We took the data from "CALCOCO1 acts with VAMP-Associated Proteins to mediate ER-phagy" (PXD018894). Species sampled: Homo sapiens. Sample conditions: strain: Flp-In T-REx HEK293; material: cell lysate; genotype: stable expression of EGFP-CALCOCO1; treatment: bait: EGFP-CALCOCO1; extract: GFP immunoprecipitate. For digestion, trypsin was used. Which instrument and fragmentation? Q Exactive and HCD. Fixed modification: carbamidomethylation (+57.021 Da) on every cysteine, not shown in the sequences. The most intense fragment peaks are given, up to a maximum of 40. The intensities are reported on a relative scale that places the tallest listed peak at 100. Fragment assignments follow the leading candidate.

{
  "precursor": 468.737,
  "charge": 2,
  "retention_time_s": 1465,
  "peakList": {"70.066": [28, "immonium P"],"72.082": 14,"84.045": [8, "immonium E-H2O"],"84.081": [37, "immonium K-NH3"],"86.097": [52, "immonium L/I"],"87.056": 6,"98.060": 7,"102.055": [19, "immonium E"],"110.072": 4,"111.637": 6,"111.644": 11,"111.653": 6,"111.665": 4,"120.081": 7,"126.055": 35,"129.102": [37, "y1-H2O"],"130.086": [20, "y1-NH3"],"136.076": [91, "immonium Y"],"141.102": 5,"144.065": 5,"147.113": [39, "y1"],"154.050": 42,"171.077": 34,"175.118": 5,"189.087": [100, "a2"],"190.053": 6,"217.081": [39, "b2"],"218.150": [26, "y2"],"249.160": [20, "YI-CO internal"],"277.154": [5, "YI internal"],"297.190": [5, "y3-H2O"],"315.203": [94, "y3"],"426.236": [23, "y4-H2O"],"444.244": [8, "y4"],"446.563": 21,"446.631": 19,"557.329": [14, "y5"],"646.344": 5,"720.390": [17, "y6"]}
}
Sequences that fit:
  SEYIEPAK (99%)
Mods: none
Elemental formula: C42H65N9O15
Explained intensity: 74%
Backbone bonds with an ion: 6 of 7
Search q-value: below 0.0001
Protein match: Protein virilizer homolog (VIRMA, Q69YN4)
Location: 1606-1613
Precursor neutral mass: 935.459 Da